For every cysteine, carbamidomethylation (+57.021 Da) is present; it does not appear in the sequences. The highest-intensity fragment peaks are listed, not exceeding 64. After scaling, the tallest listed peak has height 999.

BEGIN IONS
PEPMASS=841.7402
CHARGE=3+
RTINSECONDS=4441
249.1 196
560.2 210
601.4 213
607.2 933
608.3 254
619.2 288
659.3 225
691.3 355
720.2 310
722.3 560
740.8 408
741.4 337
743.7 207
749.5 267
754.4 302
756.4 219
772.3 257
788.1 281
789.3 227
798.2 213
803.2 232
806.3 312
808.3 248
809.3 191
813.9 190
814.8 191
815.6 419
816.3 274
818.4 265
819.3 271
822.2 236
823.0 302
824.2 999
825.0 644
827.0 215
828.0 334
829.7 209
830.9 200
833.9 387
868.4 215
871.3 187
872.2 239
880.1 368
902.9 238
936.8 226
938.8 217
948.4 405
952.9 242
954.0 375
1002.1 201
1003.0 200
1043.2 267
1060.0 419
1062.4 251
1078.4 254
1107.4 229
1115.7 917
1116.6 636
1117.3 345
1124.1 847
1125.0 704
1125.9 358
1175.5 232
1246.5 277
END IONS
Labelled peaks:
  1115.7 b18^2
  1124.1 y18^2
  1060.0 y17^2
  740.8 b12^2
  880.1 y14^2
  691.3 b11^2
  754.4 y12^2
  823.0 y13^2
  619.2 y5
  952.9 b15^2
  822.2 b13^2
  936.8 y15^2
  601.4 y5-H2O
  249.1 a2
Candidate peptides:
  YIEDMINHHLDVYNFPLDFK [very strong, 99%]
Theoretical neutral mass: 2522.1940 Da; Mass error: +1.9 ppm; Bonds covered: 11 of 19; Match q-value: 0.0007; Order not fixed by the main ion series: Y1-I2, D4-M5, H9-D11, N14-F15, P16-D18, F19-K20

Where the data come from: Digestion of the proteins employed trypsin. How were the ions fragmented? By CID. Fragment tolerance: 0.5 m/z.